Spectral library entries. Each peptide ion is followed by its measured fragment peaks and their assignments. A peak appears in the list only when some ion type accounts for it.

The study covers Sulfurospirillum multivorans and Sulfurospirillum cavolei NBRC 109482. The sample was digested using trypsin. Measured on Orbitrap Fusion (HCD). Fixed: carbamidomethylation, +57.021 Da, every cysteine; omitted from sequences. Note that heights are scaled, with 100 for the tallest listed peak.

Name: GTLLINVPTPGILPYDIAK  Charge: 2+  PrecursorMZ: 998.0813
129.102	4	y1-H2O
199.180	3	int. LL-CO
214.119	3	int. NV
227.175	4	int. LL
228.134	5	int. IN
254.150	24	b3-H2O
268.166	3	int. PGI
272.160	17	b3
327.203	3	int. INV
341.218	6	int. LIN
357.249	8	a4
367.234	5	b4-H2O
376.150	4	int. PYD
381.250	3	int. PGIL
385.245	26	b4
440.286	4	int. LINV
470.334	5	a5
480.318	5	b5-H2O
489.234	4	int. LPYD
498.329	7	b5
543.814	3	y10++
560.272	3	int. PYDIA
579.351	8	int. PTPGIL
594.361	4	b6-H2O
595.345	7	b6-NH3
612.372	4	b6
683.446	3	a7
693.430	8	b7-H2O
694.412	13	b7-NH3
706.378	45	y6
711.441	18	b7
819.462	12	y7
1086.620	32	y10
1187.667	4	y11
1266.711	6	y12-H2O
1284.720	100	y12
1383.790	8	y13
1497.833	12	y14
1610.917	3	y15
Confidence in the match: 0.99

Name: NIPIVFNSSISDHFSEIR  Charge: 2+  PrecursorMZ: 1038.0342
175.119	9	y1
183.149	21	int. IP-CO
200.139	41	a2
211.144	39	int. IP
228.134	17	b2
247.144	1	int. VF
288.203	12	y2
310.212	34	int. PIV
325.187	12	b3
361.187	2	int. VFN
417.245	3	y3
421.245	2	b4-NH3
438.271	5	b4
457.281	7	int. PIVF
504.278	8	y4
509.344	2	a5
537.340	7	b5
571.324	7	int. PIVFN
651.347	8	y5
658.356	4	int. PIVFNS
684.408	3	b6
696.332	3	y12++
769.866	11	y13++
788.406	25	y6
810.889	3	y14-NH3++
819.400	18	y14++
875.942	2	y15++
876.443	3	y15++ iso1
903.431	7	y7
915.464	8	y16-H2O++
915.959	16	y16-NH3++
924.468	100	y16++
981.011	3	y17++
990.465	26	y8
1029.521	4	p-NH3++
1103.549	8	y9
1190.580	15	y10
1277.612	20	y11
1374.631	2	y12-NH3
1391.655	22	y12
1521.702	3	y13-NH3
1538.724	30	y13
1637.792	11	y14
1750.877	2	y15
1847.928	7	y16
1848.929	9	y16 iso1
Confidence in the match: 0.99

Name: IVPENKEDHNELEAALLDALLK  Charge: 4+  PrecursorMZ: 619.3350
110.071	14	H immonium
129.102	39	y1-H2O
130.086	11	y1-NH3
147.113	27	y1
185.165	85	a2
213.160	45	b2
260.197	28	y2
300.155	37	int. LDA
373.281	9	y3
413.239	20	int. ALLD
444.318	26	y4
559.345	80	y5
672.430	100	y6
754.726	14	y20+++
774.371	17	b13++
785.514	51	y7
809.890	22	b14++
845.409	19	b15++
856.552	21	y8
927.589	10	y9
1056.631	12	y10
Confidence in the match: 0.99

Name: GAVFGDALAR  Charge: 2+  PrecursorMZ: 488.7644
120.081	8	F immonium
129.066	5	b2
175.119	9	y1
177.102	1	int. FG-CO
205.097	2	int. FG
219.149	13	int. VF-CO
228.134	24	b3
229.130	2	y2-NH3
244.093	2	int. GDA
246.156	4	y2
247.144	4	int. VF
320.124	3	int. FGD
342.214	1	y3-NH3
347.208	1	a4
357.177	1	int. GDAL
359.240	4	y3
375.201	4	b4
391.161	2	int. FGDA
430.277	28	y4
479.760	1	p-H2O++
545.305	12	y5
584.316	1	y6-H2O
585.299	1	y6-NH3
602.326	78	y6
732.367	2	y7-NH3
749.395	100	y7
848.464	8	y8
Confidence in the match: 0.99

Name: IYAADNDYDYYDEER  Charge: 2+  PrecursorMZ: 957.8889
115.087	4	int. AA-CO
136.076	52	Y immonium
143.081	4	int. AA
175.119	15	y1
207.113	8	int. YA-CO
230.077	5	int. DN
235.108	15	int. YA
249.160	100	a2
258.108	6	int. AAD
277.154	82	b2
301.114	2	int. ADN
304.161	17	y2
306.145	7	int. YAA
345.104	6	int. DND
348.192	51	b3
372.151	3	int. AADN
391.234	3	a4
415.193	3	y3-H2O
416.141	5	int. ADND
419.229	5	b4
421.172	8	int. YAAD
433.204	24	y3
442.159	3	int. YDY
534.256	4	b5
548.231	22	y4
605.222	4	int. YDYY
711.295	34	y5
746.300	3	b7-NH3
763.327	3	b7
874.358	55	y6
901.345	3	y14++
971.375	3	y7-H2O
989.385	53	y7
1152.449	49	y8
1267.476	28	y9
1364.494	4	y10-NH3
1381.519	29	y10
1478.539	2	y11-H2O
1479.524	4	y11-NH3
1496.546	35	y11
1550.558	3	y12-NH3
1567.583	30	y12
1620.604	2	y13-H2O
1621.596	3	y13-NH3
1638.619	35	y13
Confidence in the match: 0.99

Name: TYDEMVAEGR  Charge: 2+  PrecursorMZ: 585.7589
136.076	10	Y immonium
158.093	1	y1-NH3
175.119	3	y1
215.114	1	y2-NH3
217.082	1	int. DE-CO
232.141	14	y2
237.124	100	a2
245.077	7	int. DE
251.103	1	int. YD-CO
261.091	1	int. EM
265.119	14	b2
279.098	5	int. YD
344.157	1	y3-NH3
361.184	5	y3
362.136	2	b3-H2O
376.118	5	int. DEM
380.146	12	b3
408.141	3	int. YDE
415.195	2	y4-NH3
432.221	24	y4
475.187	1	int. DEMV
481.194	1	a4
491.179	2	b4-H2O
509.190	4	b4
531.290	25	y5
622.220	1	b5-H2O
662.332	23	y6
773.364	3	y7-H2O
791.375	20	y7
888.392	2	y8-H2O
906.402	67	y8
1069.465	3	y9
Confidence in the match: 0.99